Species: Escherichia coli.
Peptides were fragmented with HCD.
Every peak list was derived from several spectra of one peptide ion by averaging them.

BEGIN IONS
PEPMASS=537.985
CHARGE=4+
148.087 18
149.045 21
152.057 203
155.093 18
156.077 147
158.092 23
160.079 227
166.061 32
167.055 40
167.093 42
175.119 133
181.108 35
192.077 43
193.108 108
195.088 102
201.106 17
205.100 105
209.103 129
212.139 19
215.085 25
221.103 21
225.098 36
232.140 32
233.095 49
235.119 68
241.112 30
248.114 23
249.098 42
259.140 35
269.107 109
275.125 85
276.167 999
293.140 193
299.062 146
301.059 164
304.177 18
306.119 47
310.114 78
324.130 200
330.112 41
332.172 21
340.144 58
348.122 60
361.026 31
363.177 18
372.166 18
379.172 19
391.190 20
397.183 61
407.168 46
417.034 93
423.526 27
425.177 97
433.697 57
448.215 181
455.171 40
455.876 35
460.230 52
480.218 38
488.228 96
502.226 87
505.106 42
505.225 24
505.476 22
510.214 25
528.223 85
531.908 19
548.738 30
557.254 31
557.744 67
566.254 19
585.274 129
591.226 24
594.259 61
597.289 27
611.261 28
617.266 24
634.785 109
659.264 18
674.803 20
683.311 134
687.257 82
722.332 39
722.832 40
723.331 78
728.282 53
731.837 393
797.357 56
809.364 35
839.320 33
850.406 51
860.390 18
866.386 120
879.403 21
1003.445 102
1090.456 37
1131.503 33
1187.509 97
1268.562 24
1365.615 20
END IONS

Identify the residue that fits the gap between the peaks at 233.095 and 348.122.
Here the gap is 115.027, a match for aspartate (D) with its residue mass of 115.027.

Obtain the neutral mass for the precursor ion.
2147.911 Da, which is the difference m/z − 1.00728 multiplied by 4.

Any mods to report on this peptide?
No, none to report.

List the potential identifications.
- MTDAHMPPHQHGSHHGDTR [99%]

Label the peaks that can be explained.
175.119 = y1; 276.167 = y2; 391.190 = y3; 448.215 = y4; 585.274 = y5; 293.140 = y5(2+); 722.332 = y6; 809.364 = y7; 866.386 = y8; 433.697 = y8(2+); 1003.445 = y9; 502.226 = y9(2+); 1131.503 = y10; 566.254 = y10(2+); 1268.562 = y11; 634.785 = y11(2+); 423.526 = y11(3+); 1365.615 = y12; 683.311 = y12(2+); 455.876 = y12(3+); 731.837 = y13(2+); 488.228 = y13(3+); 797.357 = y14(2+); 531.908 = y14(3+); 505.225 = y18(4+); 233.095 = b2; 348.122 = b3; 687.257 = b6; 340.144 = b9(3+); 158.092 = y1-NH3; 259.140 = y2-NH3; 557.254 = y10-H2O(2+); 557.744 = y10-NH3(2+); 674.803 = y12-NH3(2+); 722.832 = y13-H2O(2+); 723.331 = y13-NH3(2+); 215.085 = b2-H2O; 330.112 = b3-H2O; 205.100 = a2; 659.264 = a6; 167.093 = int(HG-CO); 181.108 = int(AH-CO); 195.088 = int(HG); 209.103 = int(AH); 225.098 = int(SH); 235.119 = int(PH); 241.112 = int(HM-CO); 269.107 = int(HM); 275.125 = int(HH); 310.114 = int(HGD); 324.130 = int(DAH); 332.172 = int(PPH); 363.177 = int(PHQ); 425.177 = int(TDAH); 455.171 = int(DAHM); 460.230 = int(PPHQ); 597.289 = int(PPHQH); 505.476 = y18(4+) isotope